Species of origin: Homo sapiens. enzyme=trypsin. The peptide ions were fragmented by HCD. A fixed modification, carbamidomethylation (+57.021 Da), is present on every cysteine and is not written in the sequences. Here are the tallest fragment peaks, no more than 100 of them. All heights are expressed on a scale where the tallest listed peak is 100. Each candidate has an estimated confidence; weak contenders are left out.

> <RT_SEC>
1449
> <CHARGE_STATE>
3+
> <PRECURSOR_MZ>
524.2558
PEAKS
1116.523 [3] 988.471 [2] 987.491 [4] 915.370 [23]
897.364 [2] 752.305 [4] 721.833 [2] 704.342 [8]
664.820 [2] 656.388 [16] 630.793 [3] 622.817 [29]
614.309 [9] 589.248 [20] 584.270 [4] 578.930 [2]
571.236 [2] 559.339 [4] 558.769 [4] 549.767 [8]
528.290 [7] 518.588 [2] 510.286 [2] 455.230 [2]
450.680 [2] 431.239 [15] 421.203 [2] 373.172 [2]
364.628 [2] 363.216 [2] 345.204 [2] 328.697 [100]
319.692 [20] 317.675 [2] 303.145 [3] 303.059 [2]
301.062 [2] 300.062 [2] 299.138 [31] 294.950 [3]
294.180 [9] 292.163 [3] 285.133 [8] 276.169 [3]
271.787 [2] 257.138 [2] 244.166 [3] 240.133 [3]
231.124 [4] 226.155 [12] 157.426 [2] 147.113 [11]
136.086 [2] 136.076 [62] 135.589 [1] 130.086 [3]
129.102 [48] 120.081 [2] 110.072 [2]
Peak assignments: 147.11 y1 +K, 294.18 y2 +F, 431.24 y3 +H, 559.34 y4 +K, 656.39 y5 +P, 328.70 y5 2+, 987.49 y8 +SED, 1116.52 y9 +E, 558.77 y9 2+, 622.82 y10 2+ +K, 704.34 y11 2+ +Y, 455.23 b3 +YYK, 584.27 b4 +E, 915.37 b7 +SED, 129.10 y1-H2O, 130.09 y1-NH3, 276.17 y2-H2O, 549.77 y9-H2O 2+, 614.31 y10-NH3 2+, 897.36 b7-H2O, 299.14 a2, 226.16 internal PK, 257.14 internal HF-CO, 285.13 internal HF, 292.16 internal YK, 363.22 internal PKH, 510.29 internal PKHF, 110.07 Imm-H, 120.08 Imm-F, 136.08 Imm-Y
First choice: YYKESEDPKHFK
Match confidence: confident, 99%
Formula: C73H103N17O22 | Calculated mass: 1569.7464 Da | Precursor error: -0.5 ppm | Protein match: Cytoplasmic phosphatidylinositol transfer protein 1 (PITPNC1, Q9UKF7) | Location: 149-160 | Protein's organism: Homo sapiens | Neutral mass: 1569.746 Da